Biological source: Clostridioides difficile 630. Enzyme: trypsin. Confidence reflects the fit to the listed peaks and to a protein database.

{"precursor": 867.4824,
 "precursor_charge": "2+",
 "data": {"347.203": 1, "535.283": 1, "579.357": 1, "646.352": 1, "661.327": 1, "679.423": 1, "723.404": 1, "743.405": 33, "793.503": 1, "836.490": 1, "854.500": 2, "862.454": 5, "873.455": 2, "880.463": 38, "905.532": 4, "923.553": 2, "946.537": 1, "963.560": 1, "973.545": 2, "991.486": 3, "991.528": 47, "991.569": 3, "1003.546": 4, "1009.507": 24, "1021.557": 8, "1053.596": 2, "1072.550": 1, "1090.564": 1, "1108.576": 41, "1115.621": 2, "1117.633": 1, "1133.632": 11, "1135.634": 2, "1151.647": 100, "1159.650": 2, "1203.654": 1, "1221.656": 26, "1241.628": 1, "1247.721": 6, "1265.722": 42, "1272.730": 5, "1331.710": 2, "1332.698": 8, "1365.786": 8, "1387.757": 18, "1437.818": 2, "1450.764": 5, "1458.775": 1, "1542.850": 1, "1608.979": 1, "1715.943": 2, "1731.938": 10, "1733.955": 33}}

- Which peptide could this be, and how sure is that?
  IGITQLVEHPALDATR
Posterior probability: 0.99
Other possibilities: -

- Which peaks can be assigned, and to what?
  y3 at 347.203, y6 at 646.352, y7 at 743.405, y8 at 880.463, y9 at 1009.507, y10 at 1108.576, y11 at 1221.656, y13 at 1450.764, b8 at 854.500, b11 at 1159.650, b12 at 1272.730, b13 at 1387.757, y8-H2O at 862.454, y9-H2O at 991.486, y10-H2O at 1090.564, y11-H2O at 1203.654, y12-H2O at 1331.710, y12-NH3 at 1332.698, b8-H2O at 836.490, b9-H2O at 973.545, precursor at 1733.955

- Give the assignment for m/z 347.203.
  m/z 347.203 represents y3, namely the last 3 residues (ATR), charge 1+.

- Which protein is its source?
  ABC-type transport system, sugar-family extracellular solute-binding protein (CD630_08730, Q18A65), residues 47 to 62.

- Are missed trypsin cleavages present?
  The peptide contains none.

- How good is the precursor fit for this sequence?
  Against the calculated m/z of 867.4809, the error is +1.8 ppm.